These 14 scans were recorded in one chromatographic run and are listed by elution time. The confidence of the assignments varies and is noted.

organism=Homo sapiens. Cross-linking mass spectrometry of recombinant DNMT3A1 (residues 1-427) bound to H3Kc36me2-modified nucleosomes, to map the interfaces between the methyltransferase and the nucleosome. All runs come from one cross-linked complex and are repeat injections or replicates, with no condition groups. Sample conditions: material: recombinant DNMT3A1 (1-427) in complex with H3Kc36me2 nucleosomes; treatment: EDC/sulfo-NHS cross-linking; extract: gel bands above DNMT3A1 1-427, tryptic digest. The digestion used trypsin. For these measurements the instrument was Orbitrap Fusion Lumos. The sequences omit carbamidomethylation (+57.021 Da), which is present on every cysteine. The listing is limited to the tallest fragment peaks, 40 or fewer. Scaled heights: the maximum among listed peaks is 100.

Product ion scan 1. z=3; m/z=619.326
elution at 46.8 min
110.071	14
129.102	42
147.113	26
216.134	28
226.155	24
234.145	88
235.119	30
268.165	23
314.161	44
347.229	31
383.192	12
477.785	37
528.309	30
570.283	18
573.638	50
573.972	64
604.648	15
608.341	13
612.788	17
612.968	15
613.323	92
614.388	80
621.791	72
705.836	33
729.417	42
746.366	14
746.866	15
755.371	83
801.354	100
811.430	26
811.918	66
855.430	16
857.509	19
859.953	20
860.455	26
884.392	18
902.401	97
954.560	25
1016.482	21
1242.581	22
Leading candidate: HPPVE(-18.01)SGDTPKDPAVISK, 35% / HPPVESGD(-18.01)TPKDPAVISK, 30% / HPPVES(-18.01)GDTPKDPAVISK, 25%
The peaks do not settle the modification site.
Protein's organism: Homo sapiens
What each peak is for the first candidate: 147.113 is y1, 234.145 is y2, 347.229 is y3, 614.388 is y6, 729.417 is y7, 857.509 is y8, 954.560 is y9, 477.785 is y9^2+, 528.309 is y10^2+, 811.430 is y16^2+, 859.953 is y17^2+, 573.638 is y17^3+, 235.119 is b2, 801.354 is b8, 902.401 is b9, 1242.581 is b12, 621.791 is b12^2+, 705.836 is b14^2+, 755.371 is b15^2+, 811.918 is b16^2+, 855.430 is b17^2+, 129.102 is y1-H2O, 216.134 is y2-H2O, 314.161 is b3-H2O, 884.392 is b9-H2O, 612.788 is b12-H2O^2+, 746.366 is b15-H2O^2+, 613.323 is prec-H2O^3+, 226.155 is PK internal, 268.165 is PAV internal, 383.192 is DPAV internal, 608.341 is PKDPAV internal, 110.071 is Imm-H, 573.972 is y17^3+ iso1, 746.866 is b15-H2O^2+ iso1, 860.455 is y17^2+ iso1

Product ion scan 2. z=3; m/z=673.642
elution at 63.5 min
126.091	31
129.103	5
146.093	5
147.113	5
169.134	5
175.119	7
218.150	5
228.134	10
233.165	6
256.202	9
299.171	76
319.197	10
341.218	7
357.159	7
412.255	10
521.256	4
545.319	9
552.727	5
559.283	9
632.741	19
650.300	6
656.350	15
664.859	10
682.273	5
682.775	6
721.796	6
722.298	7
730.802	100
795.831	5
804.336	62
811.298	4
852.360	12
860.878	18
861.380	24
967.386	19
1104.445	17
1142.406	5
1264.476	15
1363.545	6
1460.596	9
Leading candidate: AGK(+42.01)LFPVCHDSDESDTAK, 85% / (+42.01)-AGKLFPVCHDSDESDTAK, 5%
The peaks do not settle the modification site.
Formula: C85H131N23O32S | Protein's organism: Homo sapiens
What each peak is for the first candidate: 147.113 is y1, 218.150 is y2, 319.197 is y3, 521.256 is y5, 650.300 is y6, 852.360 is y8, 967.386 is y9, 1104.445 is y10, 552.727 is y10^2+, 1264.476 is y11, 632.741 is y11^2+, 1363.545 is y12, 682.273 is y12^2+, 1460.596 is y13, 730.802 is y13^2+, 804.336 is y14^2+, 860.878 is y15^2+, 299.171 is b3, 412.255 is b4, 129.103 is y1-H2O, 721.796 is y13-H2O^2+, 795.831 is y14-NH3^2+, 228.134 is GK(+42.01) internal, 341.218 is GK(+42.01)L internal, 357.159 is PVC internal, 126.091 is Imm-K(ac)-NH3, 682.775 is y12^2+ iso1, 722.298 is y13-H2O^2+ iso1, 861.380 is y15^2+ iso1

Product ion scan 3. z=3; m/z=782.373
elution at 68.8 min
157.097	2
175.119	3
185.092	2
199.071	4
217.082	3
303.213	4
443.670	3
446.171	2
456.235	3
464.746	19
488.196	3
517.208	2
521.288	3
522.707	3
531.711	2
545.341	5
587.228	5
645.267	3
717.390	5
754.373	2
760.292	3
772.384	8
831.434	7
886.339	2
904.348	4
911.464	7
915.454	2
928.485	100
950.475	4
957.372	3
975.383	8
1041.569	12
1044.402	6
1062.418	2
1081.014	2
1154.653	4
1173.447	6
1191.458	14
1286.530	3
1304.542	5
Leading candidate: no reliable match

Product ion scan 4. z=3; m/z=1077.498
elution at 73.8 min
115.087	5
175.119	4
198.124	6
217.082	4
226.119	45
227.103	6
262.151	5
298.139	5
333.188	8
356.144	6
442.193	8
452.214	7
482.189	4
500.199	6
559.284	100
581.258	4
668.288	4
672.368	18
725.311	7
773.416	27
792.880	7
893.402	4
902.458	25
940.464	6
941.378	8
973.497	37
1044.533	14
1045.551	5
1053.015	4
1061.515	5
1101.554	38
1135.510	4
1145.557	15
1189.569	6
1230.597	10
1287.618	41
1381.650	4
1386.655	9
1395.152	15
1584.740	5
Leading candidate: unassigned

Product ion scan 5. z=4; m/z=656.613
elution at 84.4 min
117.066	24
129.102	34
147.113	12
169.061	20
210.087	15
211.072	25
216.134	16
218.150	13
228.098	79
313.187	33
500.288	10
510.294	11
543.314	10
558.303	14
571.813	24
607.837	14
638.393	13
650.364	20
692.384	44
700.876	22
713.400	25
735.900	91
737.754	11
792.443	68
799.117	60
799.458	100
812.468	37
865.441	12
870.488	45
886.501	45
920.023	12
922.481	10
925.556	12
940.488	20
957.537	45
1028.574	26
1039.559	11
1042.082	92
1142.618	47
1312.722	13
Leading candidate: (+42.01)-GQPSKPFVGVLSAGINAASPNKELAK picked at isotope +1, 90% / GQPSK(+42.01)PFVGVLSAGINAASPNKELAK picked at isotope +1, 10%
The peaks do not settle the modification site.
Formula: C117H192N32O36 | Protein's organism: Escherichia coli
What each peak is for the first candidate: 147.113 is y1, 218.150 is y2, 886.501 is y8, 957.537 is y9, 1028.574 is y10, 1142.618 is y11, 571.813 is y11^2+, 1312.722 is y13, 692.384 is y14^2+, 735.900 is y15^2+, 792.443 is y16^2+, 870.488 is y18^2+, 920.023 is y19^2+, 1042.082 is y21^2+, 737.754 is y22^3+, 799.117 is y24^3+, 228.098 is b2, 940.488 is b9, 1039.559 is b10, 129.102 is y1-H2O, 210.087 is b2-H2O, 211.072 is b2-NH3, 922.481 is b9-H2O, 216.134 is SK internal, 313.187 is PSK internal, 500.288 is PFVGV internal, 799.458 is y24^3+ iso1

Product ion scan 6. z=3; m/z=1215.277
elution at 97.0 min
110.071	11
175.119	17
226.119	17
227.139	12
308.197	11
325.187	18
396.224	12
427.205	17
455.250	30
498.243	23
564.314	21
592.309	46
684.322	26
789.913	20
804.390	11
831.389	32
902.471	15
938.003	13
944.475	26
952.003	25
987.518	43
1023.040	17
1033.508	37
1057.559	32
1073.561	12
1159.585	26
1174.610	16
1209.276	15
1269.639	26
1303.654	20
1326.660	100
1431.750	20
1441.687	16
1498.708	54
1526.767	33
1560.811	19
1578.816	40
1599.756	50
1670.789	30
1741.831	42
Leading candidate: (+26.02)-VTVEHPDKLEEKFPQVAATGDGPDIIFWAHDR, 85%
Protein's organism: Escherichia coli
What each peak is: 175.119 is y1, 427.205 is y3, 498.243 is y4, 684.322 is y5, 831.389 is y6, 944.475 is y7, 1057.559 is y8, 1269.639 is y10, 1326.660 is y11, 1441.687 is y12, 1498.708 is y13, 1599.756 is y14, 1670.789 is y15, 1741.831 is y16, 1033.508 is y19^2+, 1526.767 is y27^2+, 227.139 is b2, 455.250 is b4, 592.309 is b5, 804.390 is b7, 1174.610 is b10, 1303.654 is b11, 1431.750 is b12, 1578.816 is b13, 789.913 is b13^2+, 902.471 is b15^2+, 952.003 is b16^2+, 987.518 is b17^2+, 1023.040 is b18^2+, 1073.561 is b19^2+, 1159.585 is b21^2+, 308.197 is b3-H2O, 1560.811 is b13-H2O, 564.314 is a5, 1209.276 is prec-H2O^3+, 226.119 is PQ internal, 325.187 is PQV internal, 396.224 is PQVA internal, 110.071 is Imm-H

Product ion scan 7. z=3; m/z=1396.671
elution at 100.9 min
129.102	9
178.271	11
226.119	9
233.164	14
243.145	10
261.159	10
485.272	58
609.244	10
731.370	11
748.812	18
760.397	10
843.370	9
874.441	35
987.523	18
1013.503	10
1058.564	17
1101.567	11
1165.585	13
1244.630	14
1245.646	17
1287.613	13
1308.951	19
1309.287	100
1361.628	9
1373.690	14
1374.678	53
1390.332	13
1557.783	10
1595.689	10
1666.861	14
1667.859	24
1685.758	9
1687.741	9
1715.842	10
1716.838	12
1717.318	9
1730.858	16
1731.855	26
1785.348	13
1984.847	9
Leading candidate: LFPVCHDSDESDTAKAVEVQN(+0.98)KPMIEWALGGFQPSGPK picked at isotope +2, 70% / LFPVCHDSDESDTAKAVEVQ(+0.98)NKPMIEWALGGFQPSGPK picked at isotope +2, 15%
Protein's organism: Homo sapiens
What each peak is for the first candidate: 485.272 is y5, 760.397 is y7, 874.441 is y9, 987.523 is y10, 1058.564 is y11, 1244.630 is y12, 1373.690 is y13, 1716.838 is y32^2+, 1785.348 is y33^2+, 1309.287 is y36^3+, 261.159 is b2, 129.102 is y1-H2O, 243.145 is b2-H2O, 843.370 is b15-NH3^2+, 1984.847 is b18-NH3, 233.164 is a2, 1390.332 is prec-NH3^3+, 609.244 is PVCHD internal

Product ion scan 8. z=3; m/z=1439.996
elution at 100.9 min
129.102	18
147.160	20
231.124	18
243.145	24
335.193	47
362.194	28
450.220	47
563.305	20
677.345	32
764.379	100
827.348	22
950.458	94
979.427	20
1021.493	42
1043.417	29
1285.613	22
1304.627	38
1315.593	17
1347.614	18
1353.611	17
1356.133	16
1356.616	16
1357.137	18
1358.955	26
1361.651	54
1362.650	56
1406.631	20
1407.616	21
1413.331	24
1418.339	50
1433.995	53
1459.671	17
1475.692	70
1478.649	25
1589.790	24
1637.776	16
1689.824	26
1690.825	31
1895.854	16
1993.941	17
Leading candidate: NKHM(+15.99)NADTDYSIAEAAFN(+0.98)KGETAMTINGPWAWSNIDTSK picked at isotope +1, 50% / NKHM(+15.99)NADTDYSIAEAAFNKGETAMTINGPWAWSNIDTSK picked at isotope +2, 35%
A deamidated peptide is hard to tell from a heavier isotope of the unmodified one.
Protein's organism: Escherichia coli
What each peak is for the first candidate: 335.193 is y3, 450.220 is y4, 563.305 is y5, 677.345 is y6, 764.379 is y7, 950.458 is y8, 1021.493 is y9, 1304.627 is y11, 1361.651 is y12, 1475.692 is y13, 1689.824 is y15, 1356.133 is y25^2+, 1637.776 is y30^2+, 243.145 is b2, 827.348 is b7, 1043.417 is b9, 1478.649 is b27^2+, 129.102 is y1-H2O, 362.194 is b3-H2O, 979.427 is b9-CH4SO, 1362.650 is y12 iso1, 1690.825 is y15 iso1

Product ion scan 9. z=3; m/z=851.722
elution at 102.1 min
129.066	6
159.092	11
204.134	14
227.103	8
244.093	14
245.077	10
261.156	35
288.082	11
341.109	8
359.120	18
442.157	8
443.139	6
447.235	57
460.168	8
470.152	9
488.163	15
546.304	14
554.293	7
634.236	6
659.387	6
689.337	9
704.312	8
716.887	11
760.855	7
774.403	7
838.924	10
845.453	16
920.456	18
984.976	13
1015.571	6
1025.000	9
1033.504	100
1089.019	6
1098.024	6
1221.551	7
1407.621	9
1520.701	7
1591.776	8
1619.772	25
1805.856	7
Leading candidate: not identified

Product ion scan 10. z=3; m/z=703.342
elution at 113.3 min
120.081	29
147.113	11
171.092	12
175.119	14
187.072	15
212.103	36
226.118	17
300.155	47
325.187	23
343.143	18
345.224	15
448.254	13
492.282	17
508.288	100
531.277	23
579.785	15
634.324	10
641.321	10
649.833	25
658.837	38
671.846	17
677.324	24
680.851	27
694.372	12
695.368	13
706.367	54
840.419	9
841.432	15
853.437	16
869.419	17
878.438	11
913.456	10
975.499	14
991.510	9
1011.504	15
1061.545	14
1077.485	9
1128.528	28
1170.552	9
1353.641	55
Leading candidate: GEIMPNIPQM(+15.99)S(-18.01)AFWYAVR, 85%
Formula: C97H142N24O25S2 | Protein's organism: Escherichia coli
What each peak is: 175.119 is y1, 345.224 is y3, 508.288 is y4, 694.372 is y5, 841.432 is y6, 1128.528 is y9, 1353.641 is y11, 677.324 is y11^2+, 641.321 is y16^3+, 187.072 is b2, 300.155 is b3, 212.103 is PN internal, 226.118 is PQ internal, 325.187 is PNI internal, 343.143 is MPN internal, 120.081 is Imm-F

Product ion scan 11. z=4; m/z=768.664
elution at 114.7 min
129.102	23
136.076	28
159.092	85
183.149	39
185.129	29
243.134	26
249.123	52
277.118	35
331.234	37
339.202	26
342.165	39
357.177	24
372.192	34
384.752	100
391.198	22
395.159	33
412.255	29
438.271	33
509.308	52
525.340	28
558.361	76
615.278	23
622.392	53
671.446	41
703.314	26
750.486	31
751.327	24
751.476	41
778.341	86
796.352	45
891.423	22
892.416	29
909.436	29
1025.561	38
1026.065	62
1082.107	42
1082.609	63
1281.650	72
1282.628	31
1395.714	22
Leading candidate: EFLENYLLTDE(-18.01)GLEAVNKDKPLGAVALK, 10% / EFLENYLLTDEGLE(-18.01)AVNKDKPLGAVALK, 10% / EFLENYLLTD(-18.01)EGLEAVNKDKPLGAVALK, 5% / EFLENYLLTDEGLEAVNKD(-18.01)KPLGAVALK, 5%
The peaks do not settle the modification site.
What each peak is for the first candidate: 331.234 is y3, 558.361 is y6, 671.446 is y7, 384.752 is y8^2+, 1025.561 is y20^2+, 1082.107 is y21^2+, 277.118 is b2, 796.352 is b6, 909.436 is b7, 129.102 is y1-H2O, 751.476 is y8-NH3, 372.192 is b3-H2O, 615.278 is b5-H2O, 778.341 is b6-H2O, 891.423 is b7-H2O, 892.416 is b7-NH3, 249.123 is a2, 185.129 is AL internal, 243.134 is LE internal, 339.202 is PLGA internal, 357.177 is LEN internal, 391.198 is NYL internal, 438.271 is PLGAV internal, 509.308 is PLGAVA internal, 136.076 is Imm-Y, 1026.065 is y20^2+ iso1, 1082.609 is y21^2+ iso1

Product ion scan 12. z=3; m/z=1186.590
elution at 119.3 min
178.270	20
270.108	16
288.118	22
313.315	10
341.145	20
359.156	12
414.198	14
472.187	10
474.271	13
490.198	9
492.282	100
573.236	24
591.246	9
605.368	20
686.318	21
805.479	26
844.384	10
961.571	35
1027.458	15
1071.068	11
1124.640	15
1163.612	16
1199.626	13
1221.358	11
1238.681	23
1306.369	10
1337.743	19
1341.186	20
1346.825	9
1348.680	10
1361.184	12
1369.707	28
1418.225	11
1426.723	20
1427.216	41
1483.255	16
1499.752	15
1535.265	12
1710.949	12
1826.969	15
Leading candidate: GETAMTINGPWAW(+15.99)SNIDTSK(+42.01)VNYGVTVLPTFK picked at isotope +2, 50% / GETAMTINGPW(+15.99)AWSNIDTSK(+42.01)VNYGVTVLPTFK picked at isotope +2, 30% / GETAMTINGP(+15.99)WAWSNIDTSK(+42.01)VNYGVTVLPTFK picked at isotope +2, 10%
The peaks do not settle the modification site.
Protein's organism: Escherichia coli
What each peak is for the first candidate: 492.282 is y4, 605.368 is y5, 805.479 is y7, 961.571 is y9, 1124.640 is y10, 1238.681 is y11, 1337.743 is y12, 1199.626 is y21^2+, 1341.186 is y23^2+, 1369.707 is y24^2+, 1426.723 is y25^2+, 1483.255 is y26^2+, 288.118 is b3, 359.156 is b4, 490.198 is b5, 591.246 is b6, 474.271 is y4-H2O, 1361.184 is y24-NH3^2+, 1418.225 is y25-NH3^2+, 270.108 is b3-H2O, 341.145 is b4-H2O, 472.187 is b5-H2O, 573.236 is b6-H2O, 686.318 is b7-H2O, 1427.216 is y25^2+ iso1

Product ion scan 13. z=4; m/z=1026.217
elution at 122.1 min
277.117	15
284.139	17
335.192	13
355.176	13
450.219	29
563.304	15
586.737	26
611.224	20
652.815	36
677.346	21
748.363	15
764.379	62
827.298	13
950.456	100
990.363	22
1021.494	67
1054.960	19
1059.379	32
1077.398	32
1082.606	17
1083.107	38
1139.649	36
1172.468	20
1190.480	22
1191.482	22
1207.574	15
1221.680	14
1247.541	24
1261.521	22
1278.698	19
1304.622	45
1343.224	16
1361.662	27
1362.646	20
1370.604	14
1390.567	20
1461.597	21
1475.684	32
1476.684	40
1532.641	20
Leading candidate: (+42.01)-HMNADTDYSIAEAAFNKGETAMTINGPWAWSNIDTSK picked at isotope +2, 99%
Formula: C178H263N47O61S2 | Protein's organism: Escherichia coli
What each peak is: 335.192 is y3, 450.219 is y4, 563.304 is y5, 677.346 is y6, 764.379 is y7, 950.456 is y8, 1021.494 is y9, 1207.574 is y10, 1304.622 is y11, 652.815 is y11^2+, 1361.662 is y12, 1475.684 is y13, 611.224 is b5, 827.298 is b7, 990.363 is b8, 1077.398 is b9, 1190.480 is b10, 1261.521 is b11, 1390.567 is b12, 1461.597 is b13, 1532.641 is b14, 1059.379 is b9-H2O, 1172.468 is b10-H2O, 586.737 is b10-H2O^2+, 1247.541 is b23-H2O^2+, 284.139 is PW internal, 355.176 is PWA internal, 1191.482 is b10 iso1, 1476.684 is y13 iso1

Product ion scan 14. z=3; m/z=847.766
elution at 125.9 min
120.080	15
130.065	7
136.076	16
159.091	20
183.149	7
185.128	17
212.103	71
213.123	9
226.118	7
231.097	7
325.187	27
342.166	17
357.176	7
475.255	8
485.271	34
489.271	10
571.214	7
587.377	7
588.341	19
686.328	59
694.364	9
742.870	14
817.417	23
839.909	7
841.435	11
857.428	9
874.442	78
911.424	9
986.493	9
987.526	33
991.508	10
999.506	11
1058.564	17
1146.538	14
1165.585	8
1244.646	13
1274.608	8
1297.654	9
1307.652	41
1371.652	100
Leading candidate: (+42.01)-AVEVQNKPM(+15.99)IEWALGGFQPSGPK, 35%
What each peak is: 485.271 is y5, 817.417 is y8, 874.442 is y9, 987.526 is y10, 1058.564 is y11, 1244.646 is y12, 213.123 is b2, 342.166 is b3, 1297.654 is b11, 185.128 is a2, 357.176 is EVQ internal, 120.080 is Imm-F, 159.091 is Imm-W